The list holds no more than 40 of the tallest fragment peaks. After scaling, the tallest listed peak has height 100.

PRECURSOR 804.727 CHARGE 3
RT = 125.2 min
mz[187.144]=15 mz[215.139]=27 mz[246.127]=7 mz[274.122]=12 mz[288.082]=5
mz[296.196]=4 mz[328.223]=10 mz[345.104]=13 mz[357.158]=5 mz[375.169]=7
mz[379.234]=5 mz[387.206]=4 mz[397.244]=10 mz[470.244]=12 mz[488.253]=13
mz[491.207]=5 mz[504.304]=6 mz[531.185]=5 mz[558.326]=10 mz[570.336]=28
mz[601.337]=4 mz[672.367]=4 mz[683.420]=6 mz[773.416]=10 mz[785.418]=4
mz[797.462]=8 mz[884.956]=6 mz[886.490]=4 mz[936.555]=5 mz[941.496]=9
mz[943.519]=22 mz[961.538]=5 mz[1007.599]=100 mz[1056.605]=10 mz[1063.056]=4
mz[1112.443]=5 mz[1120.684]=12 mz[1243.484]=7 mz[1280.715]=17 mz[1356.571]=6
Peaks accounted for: 558.326 [y5]; 672.367 [y6]; 773.416 [y7]; 387.206 [y7++]; 886.490 [y8]; 943.519 [y9]; 1056.605 [y10]; 884.956 [y16++]; 941.496 [y17++]; 1063.056 [y19++]; 288.082 [b2]; 345.104 [b3]; 531.185 [b4]; 491.207 [b8++]; 1112.443 [b9]; 1243.484 [b10]; 1356.571 [b11]
Peptide call: [Carbamyl]-DEGWLAEHMMILGLTNPEGKK 0.80
Precursor neutral mass: 2411.159 Da

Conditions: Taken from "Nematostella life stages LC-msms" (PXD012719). The material is from Nematostella vectensis. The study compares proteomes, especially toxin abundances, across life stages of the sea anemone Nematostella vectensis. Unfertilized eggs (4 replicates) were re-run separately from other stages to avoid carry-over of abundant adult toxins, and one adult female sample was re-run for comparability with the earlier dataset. The digesting enzyme was trypsin. The mass spectrometer used was Q Exactive, with HCD as the fragmentation method.